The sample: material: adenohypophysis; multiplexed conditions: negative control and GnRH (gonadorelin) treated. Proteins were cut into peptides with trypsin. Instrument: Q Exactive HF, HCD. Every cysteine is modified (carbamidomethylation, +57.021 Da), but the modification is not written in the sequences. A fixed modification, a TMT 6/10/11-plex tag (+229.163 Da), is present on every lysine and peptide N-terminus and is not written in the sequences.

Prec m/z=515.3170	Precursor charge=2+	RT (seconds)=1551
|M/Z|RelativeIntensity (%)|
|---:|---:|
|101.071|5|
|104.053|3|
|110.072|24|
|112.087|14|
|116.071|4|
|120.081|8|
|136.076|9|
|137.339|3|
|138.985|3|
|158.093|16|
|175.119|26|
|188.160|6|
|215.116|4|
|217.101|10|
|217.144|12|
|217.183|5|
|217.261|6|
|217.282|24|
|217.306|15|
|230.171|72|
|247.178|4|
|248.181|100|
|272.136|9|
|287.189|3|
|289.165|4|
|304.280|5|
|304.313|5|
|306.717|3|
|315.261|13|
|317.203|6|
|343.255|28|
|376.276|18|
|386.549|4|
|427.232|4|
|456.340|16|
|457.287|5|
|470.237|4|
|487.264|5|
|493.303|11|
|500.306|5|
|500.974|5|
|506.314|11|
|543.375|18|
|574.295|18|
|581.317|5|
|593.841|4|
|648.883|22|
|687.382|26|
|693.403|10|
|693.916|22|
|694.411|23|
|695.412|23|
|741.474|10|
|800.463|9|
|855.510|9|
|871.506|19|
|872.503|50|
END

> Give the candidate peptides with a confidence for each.
LISPTGGR
Estimated probability: 95%

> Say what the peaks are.
175.12 -> y1, 289.17 -> y3, 487.26 -> y5, 574.30 -> y6, 687.38 -> y7, 343.26 -> b1, 456.34 -> b2, 543.38 -> b3, 741.47 -> b5, 855.51 -> b7, 158.09 -> y1-17, 215.12 -> y2-17, 272.14 -> y3-17, 470.24 -> y5-17, 315.26 -> a1, 506.31 -> precursor-18(2+), 112.09 -> immonium R-17, 230.17 -> intact tag

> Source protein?
SEC24 homolog A, COPII coat complex component (Sec24a, D3ZZA8), residues 622 to 629.